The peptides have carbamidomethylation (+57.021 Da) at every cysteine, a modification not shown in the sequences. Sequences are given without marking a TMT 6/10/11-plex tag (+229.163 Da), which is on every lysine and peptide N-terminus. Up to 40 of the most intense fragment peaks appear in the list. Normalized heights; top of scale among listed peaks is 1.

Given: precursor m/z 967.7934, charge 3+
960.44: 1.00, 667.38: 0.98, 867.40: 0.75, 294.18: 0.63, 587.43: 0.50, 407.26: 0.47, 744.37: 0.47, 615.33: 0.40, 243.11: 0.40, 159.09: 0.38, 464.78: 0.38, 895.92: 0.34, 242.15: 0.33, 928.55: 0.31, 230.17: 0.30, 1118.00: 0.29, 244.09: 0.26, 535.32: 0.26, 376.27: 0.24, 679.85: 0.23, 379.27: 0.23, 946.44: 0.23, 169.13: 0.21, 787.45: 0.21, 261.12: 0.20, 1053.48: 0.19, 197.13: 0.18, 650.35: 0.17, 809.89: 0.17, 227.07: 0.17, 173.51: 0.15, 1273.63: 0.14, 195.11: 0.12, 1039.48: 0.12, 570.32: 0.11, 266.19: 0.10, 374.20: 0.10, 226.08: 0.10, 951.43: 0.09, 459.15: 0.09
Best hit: KPEDWDEEMDGEWEPPVIQN
Estimated probability: 0.99
Precursor mass error: +0.1 ppm | Cleavages seen: 15 of 19 | Source protein: Calreticulin (CALR, P27797) | Precursor neutral mass: 2900.358 Da | Cleavage: one end was not made by the enzyme | Order taken from the database: P2-E3, W5-D6, P16-V17, Q19-N20
Marked peaks: 159.09 (imm. W); 169.13 (int. PV-CO); 195.11 (int. PP); 197.13 (int. PV); 230.17 (whole tag); 242.15 (int. IQ); 243.11 (y_2-H2O); 244.09 (y_2-NH3); 261.12 (y_2); 294.18 (int. PPV); 374.20 (y_3); 407.26 (b_3++); 464.78 (b_4++); 535.32 (int. PPVIQ); 570.32 (y_5); 587.43 (b_1); 615.33 (b_6++); 650.35 (y_6-NH3); 667.38 (y_6); 679.85 (b_7++); 744.37 (b_8++); 809.89 (b_9++); 867.40 (b_10++); 895.92 (b_11++); 928.55 (b_4); 951.43 (b_12-H2O++); 960.44 (b_12++); 1053.48 (b_13++); 1118.00 (b_14++)

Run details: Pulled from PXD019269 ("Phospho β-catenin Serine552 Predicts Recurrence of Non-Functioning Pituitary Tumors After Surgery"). Organism(s): Homo sapiens. Sample details: material: pituitary tumour tissue; clinical group: non-functioning pituitary tumour; extract: TiO2 phosphopeptide enrichment; tmt channels: non-invasive/non-recurrent (126), invasive (127, 129), recurrent (130); fraction: bRPLC fraction 12. The digesting enzyme was trypsin. The instrument was LTQ Orbitrap, and the fragmentation method was HCD.